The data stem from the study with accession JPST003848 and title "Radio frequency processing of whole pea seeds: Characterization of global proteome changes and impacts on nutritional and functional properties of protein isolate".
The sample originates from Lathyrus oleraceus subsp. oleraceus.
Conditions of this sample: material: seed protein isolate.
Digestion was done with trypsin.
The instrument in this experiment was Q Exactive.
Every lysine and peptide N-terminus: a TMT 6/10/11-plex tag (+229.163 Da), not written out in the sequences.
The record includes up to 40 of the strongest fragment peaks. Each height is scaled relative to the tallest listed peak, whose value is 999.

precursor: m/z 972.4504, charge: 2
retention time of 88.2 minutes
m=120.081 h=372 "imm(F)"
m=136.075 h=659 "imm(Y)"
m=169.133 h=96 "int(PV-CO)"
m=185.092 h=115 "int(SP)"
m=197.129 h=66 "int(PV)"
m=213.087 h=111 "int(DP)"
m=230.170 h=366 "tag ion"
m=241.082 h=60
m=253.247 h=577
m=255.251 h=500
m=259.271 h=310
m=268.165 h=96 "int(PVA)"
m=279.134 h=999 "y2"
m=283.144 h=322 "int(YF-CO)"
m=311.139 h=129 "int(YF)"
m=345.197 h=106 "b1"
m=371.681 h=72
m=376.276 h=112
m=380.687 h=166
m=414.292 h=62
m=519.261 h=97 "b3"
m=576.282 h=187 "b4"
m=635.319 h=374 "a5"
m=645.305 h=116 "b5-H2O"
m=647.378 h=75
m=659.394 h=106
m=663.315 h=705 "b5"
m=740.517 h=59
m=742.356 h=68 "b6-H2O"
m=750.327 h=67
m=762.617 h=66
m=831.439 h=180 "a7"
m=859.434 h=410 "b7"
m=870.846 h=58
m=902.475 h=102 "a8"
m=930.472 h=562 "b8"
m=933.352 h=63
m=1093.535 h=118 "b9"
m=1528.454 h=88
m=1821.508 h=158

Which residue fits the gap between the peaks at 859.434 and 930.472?
Delta = 71.038; match: alanine (A) (residue mass 71.037).

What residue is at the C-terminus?
Tyrosine, written Y.

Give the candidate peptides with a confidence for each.
1. DSSGSPVAYFYFDPY [firm]

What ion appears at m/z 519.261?
Peak at m/z 519.261, assigned b3: the first 3 residues (DSS), charge 1+.

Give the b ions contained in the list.
b1, b3, b4, b5, b7, b8 and b9.

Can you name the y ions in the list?
y2.

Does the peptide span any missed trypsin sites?
None.